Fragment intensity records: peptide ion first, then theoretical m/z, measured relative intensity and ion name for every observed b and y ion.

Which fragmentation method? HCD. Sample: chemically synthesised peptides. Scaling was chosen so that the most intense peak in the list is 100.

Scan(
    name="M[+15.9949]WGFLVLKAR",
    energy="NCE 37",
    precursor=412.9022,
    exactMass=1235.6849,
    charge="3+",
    peakList=[(175.119,50,"y1"),(187.629,2,"y3(2+)"),(244.171,4,"y4(2+)"),(246.156,29,"y2"),(293.705,5,"y5(2+)"),(334.122,9,"b2"),(350.247,5,"y6(2+)"),(374.251,65,"y3"),(452.292,3,"y8(2+)"),(487.335,100,"y4"),(538.212,4,"b4"),(586.404,53,"y5"),(699.488,24,"y6"),(846.556,4,"y7"),(903.577,11,"y8")]
)

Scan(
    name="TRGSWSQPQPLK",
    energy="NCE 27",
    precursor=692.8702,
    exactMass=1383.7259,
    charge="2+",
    peakList=[(147.113,24,"y1"),(258.156,5,"b2"),(260.197,5,"y2"),(315.178,1,"b3"),(357.250,96,"y3"),(402.193,3,"b7(2+)"),(450.720,5,"b8(2+)"),(514.749,16,"b9(2+)"),(563.275,14,"b10(2+)"),(582.361,31,"y5"),(588.289,6,"b5"),(619.817,6,"b11(2+)"),(642.346,1,"y11(2+)"),(797.452,4,"y7"),(803.379,71,"b7"),(900.432,5,"b8"),(983.531,2,"y8"),(1028.491,100,"b9"),(1127.584,9,"y10"),(1238.628,17,"b11")]
)

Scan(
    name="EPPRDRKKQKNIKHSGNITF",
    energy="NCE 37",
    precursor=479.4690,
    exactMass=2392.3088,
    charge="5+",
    peakList=[(166.086,100,"y1"),(267.134,11,"y2"),(376.196,4,"b6(2+)"),(504.291,10,"b8(2+)"),(540.322,3,"b13(3+)"),(586.008,5,"b14(3+)"),(615.018,7,"b15(3+)"),(632.368,5,"b10(2+)"),(634.026,16,"b16(3+)"),(672.040,30,"b17(3+)"),(689.389,6,"b11(2+)"),(745.931,11,"b12(2+)"),(809.979,8,"b13(2+)")]
)

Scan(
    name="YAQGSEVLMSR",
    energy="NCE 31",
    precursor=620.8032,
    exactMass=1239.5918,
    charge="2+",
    peakList=[(175.119,6,"y1"),(235.108,20,"b2"),(262.151,11,"y2"),(363.166,7,"b3"),(393.191,21,"y3"),(411.213,1,"y7(2+)"),(420.188,2,"b4"),(503.753,4,"y9(2+)"),(506.276,35,"y4"),(539.271,1,"y10(2+)"),(605.344,22,"y5"),(734.387,17,"y6"),(821.419,24,"y7"),(848.415,1,"b8"),(878.440,100,"y8"),(1006.499,33,"y9"),(1077.536,14,"y10")]
)

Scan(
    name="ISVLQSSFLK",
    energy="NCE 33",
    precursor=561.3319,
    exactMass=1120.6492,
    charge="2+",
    peakList=[(147.113,62,"y1"),(201.123,79,"b2"),(260.197,21,"y2"),(300.192,22,"b3"),(407.265,7,"y3"),(411.740,8,"y7(2+)"),(413.276,6,"b4"),(494.297,7,"y4"),(581.329,46,"y5"),(709.388,70,"y6"),(822.472,100,"y7"),(921.540,61,"y8"),(1008.572,94,"y9")]
)

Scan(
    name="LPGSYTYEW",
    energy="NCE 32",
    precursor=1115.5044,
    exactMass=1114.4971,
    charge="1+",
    peakList=[(205.097,38,"y1"),(211.144,84,"b2"),(268.166,41,"b3"),(334.140,84,"y2"),(355.198,76,"b4"),(497.203,54,"y3"),(518.261,51,"b5"),(619.309,49,"b6"),(782.372,38,"b7"),(911.415,62,"b8"),(1002.420,100,"y8")]
)

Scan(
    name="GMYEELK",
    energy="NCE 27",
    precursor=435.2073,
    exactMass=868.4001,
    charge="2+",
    peakList=[(147.113,6,"y1"),(189.069,12,"b2"),(260.197,14,"y2"),(341.176,10,"y5(2+)"),(352.133,1,"b3"),(389.239,8,"y3"),(406.697,3,"y6(2+)"),(518.282,19,"y4"),(681.345,100,"y5"),(812.386,1,"y6")]
)

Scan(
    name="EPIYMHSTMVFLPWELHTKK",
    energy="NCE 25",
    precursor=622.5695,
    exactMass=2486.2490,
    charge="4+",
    peakList=[(147.113,5,"y1"),(346.863,4,"y8(3+)"),(376.255,2,"y3"),(384.557,2,"y9(3+)"),(466.603,5,"y11(3+)"),(513.314,4,"y4"),(519.790,100,"y8(2+)"),(576.332,24,"y9(2+)"),(618.663,22,"y15(3+)"),(626.398,3,"y5"),(649.866,50,"y10(2+)"),(662.343,33,"y16(3+)"),(699.401,26,"y11(2+)"),(716.697,84,"y17(3+)"),(754.392,25,"y18(3+)"),(764.921,11,"y12(2+)"),(815.445,2,"y13(2+)"),(858.961,9,"y14(2+)"),(927.490,4,"y15(2+)"),(1038.573,25,"y8")]
)

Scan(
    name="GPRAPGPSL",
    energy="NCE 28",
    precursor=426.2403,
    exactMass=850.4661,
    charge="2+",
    peakList=[(132.102,13,"y1"),(155.081,3,"b2"),(219.134,2,"y2"),(240.140,2,"b5(2+)"),(268.651,4,"b6(2+)"),(311.183,5,"b3"),(316.187,14,"y3"),(317.177,49,"b7(2+)"),(360.693,38,"b8(2+)"),(373.208,2,"y4"),(382.220,14,"b4"),(397.730,1,"y8(2+)"),(470.261,8,"y5"),(479.272,9,"b5"),(536.294,100,"b6"),(541.298,1,"y6"),(697.399,3,"y7"),(720.379,27,"b8")]
)

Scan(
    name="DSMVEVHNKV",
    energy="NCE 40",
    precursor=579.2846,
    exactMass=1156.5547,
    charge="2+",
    peakList=[(118.086,5,"y1"),(203.066,81,"b2"),(246.181,24,"y2"),(298.679,3,"y5(2+)"),(334.107,43,"b3"),(360.224,59,"y3"),(412.735,8,"y7(2+)"),(433.175,15,"b4"),(478.255,5,"y8(2+)"),(497.283,100,"y4"),(562.218,7,"b5"),(596.352,33,"y5"),(725.394,56,"y6"),(798.345,3,"b7"),(824.462,41,"y7"),(955.503,7,"y8")]
)

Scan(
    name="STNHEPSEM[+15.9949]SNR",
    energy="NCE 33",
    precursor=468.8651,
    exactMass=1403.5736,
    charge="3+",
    peakList=[(175.119,27,"y1"),(189.087,18,"b2"),(262.118,7,"y4(2+)"),(285.119,7,"b5(2+)"),(289.162,19,"y2"),(333.646,10,"b6(2+)"),(376.194,100,"y3"),(418.682,12,"y7(2+)"),(440.189,16,"b4"),(483.203,6,"y8(2+)"),(523.229,71,"y4"),(569.231,60,"b5"),(652.272,22,"y5"),(666.284,7,"b6"),(739.304,12,"y6"),(753.316,19,"b7"),(836.357,45,"y7"),(882.359,13,"b8"),(965.399,9,"y8")]
)